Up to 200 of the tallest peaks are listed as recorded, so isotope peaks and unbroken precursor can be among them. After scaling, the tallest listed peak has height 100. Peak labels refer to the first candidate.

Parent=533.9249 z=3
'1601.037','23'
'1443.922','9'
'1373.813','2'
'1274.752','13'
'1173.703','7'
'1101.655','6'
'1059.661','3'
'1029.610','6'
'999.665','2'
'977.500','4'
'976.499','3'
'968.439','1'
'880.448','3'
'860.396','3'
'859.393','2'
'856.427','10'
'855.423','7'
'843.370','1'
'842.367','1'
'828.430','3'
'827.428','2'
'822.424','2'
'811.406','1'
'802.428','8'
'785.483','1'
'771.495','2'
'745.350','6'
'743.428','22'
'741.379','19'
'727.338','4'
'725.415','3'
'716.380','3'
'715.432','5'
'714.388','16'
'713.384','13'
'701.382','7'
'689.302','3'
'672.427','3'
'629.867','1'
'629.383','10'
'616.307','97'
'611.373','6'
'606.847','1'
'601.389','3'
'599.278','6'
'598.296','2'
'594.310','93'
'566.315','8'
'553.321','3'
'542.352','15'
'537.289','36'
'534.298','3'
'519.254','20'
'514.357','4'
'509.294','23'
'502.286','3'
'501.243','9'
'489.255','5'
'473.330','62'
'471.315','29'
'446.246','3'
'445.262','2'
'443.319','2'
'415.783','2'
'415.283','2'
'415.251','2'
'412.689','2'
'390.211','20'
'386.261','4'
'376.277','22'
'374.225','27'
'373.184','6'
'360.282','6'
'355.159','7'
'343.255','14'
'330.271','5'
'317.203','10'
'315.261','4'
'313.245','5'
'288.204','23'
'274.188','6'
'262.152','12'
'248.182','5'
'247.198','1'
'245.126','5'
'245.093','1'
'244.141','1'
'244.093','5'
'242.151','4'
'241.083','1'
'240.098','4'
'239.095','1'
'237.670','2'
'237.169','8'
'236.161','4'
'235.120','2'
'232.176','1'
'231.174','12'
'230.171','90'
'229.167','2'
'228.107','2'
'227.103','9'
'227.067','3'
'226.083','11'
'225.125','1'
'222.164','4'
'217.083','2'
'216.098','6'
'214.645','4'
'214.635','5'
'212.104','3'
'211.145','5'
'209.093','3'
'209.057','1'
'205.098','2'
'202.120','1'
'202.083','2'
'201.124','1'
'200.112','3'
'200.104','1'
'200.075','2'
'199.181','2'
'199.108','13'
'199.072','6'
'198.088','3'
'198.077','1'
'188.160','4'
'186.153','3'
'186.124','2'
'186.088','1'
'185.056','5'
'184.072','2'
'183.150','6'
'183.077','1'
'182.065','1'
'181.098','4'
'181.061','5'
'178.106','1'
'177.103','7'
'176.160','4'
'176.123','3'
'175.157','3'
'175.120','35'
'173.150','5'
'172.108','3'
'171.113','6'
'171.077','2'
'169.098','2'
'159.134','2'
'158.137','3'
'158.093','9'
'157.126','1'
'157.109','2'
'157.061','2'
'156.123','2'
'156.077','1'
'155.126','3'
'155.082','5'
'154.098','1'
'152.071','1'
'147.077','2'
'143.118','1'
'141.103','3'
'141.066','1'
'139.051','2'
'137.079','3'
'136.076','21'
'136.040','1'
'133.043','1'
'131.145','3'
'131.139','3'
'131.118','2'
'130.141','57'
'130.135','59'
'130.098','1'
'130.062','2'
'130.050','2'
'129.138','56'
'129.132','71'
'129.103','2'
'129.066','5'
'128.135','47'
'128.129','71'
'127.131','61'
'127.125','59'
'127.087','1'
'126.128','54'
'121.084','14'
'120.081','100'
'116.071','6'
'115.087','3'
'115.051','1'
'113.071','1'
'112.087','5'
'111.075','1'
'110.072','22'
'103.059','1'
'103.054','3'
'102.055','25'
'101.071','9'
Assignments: [(101.071, "Q immonium"), (102.055, "E immonium"), (103.059, "E immonium iso1"), (112.087, "R-NH3 immonium"), (120.081, "F immonium"), (121.084, "F immonium iso1"), (126.128, "tag reporter"), (127.125, "tag reporter"), (127.131, "tag reporter"), (128.129, "tag reporter"), (128.135, "tag reporter"), (129.132, "tag reporter"), (129.138, "tag reporter"), (130.135, "tag reporter"), (130.141, "tag reporter"), (131.139, "tag reporter"), (131.145, "tag reporter"), (136.076, "Y immonium"), (137.079, "Y immonium iso1"), (157.109, "y1-H2O"), (158.093, "y1-NH3"), (175.120, "y1"), (176.123, "y1 iso1"), (177.103, "int. GF-CO"), (178.106, "int. GF-CO iso1"), (198.088, "int. QS-H2O"), (199.108, "int. EP-CO"), (205.098, "int. GF"), (209.093, "int. EP-H2O"), (216.098, "int. QS"), (226.083, "int. NE-H2O"), (227.103, "int. EP"), (228.107, "int. EP iso1"), (230.171, "cleaved tag"), (231.174, "cleaved tag iso1"), (232.176, "cleaved tag iso2"), (244.093, "int. NE"), (244.141, "y2-H2O"), (245.126, "y2-NH3"), (262.152, "y2"), (317.203, "b1"), (355.159, "int. PEQ"), (374.225, "b2"), (390.211, "y3"), (501.243, "y4-H2O"), (509.294, "a3"), (519.254, "y4"), (537.289, "b3"), (566.315, "a4"), (594.310, "b4"), (598.296, "y5-H2O"), (599.278, "y5-NH3"), (616.307, "y5"), (713.384, "a5"), (727.338, "y6-H2O"), (741.379, "b5"), (745.350, "y6"), (827.428, "a6"), (842.367, "y7-NH3"), (855.423, "b6"), (859.393, "y7")]
Possible identities: {"[TMT6plex]-SGYGFNEPEQSR": "very high"}
Mass error: +0.1 ppm
Matched intensity: 68%
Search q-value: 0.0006
Protein match: DBIRD complex subunit ZNF326 (ZNF326, Q5BKZ1)
Protein positions: 91-102
Organism: Homo sapiens
Measured neutral mass: 1598.753 Da

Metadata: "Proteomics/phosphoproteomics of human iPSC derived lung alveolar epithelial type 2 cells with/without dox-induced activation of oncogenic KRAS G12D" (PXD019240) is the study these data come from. The biological material was derived from Homo sapiens. The sample: strain: iPSC line with NKX2-1 GFP and SFTPC tdTomato reporters; material: iPSC-derived alveolar epithelial type 2 cells; genotype: doxycycline-inducible KRAS G12D in AAVS1; extract: whole proteome; tmt mix: doxycycline vs vehicle. Cleavage enzyme: trypsin. The mass spectrometer was Q Exactive HF-X. Note that fragments of known charge are reported as if singly charged.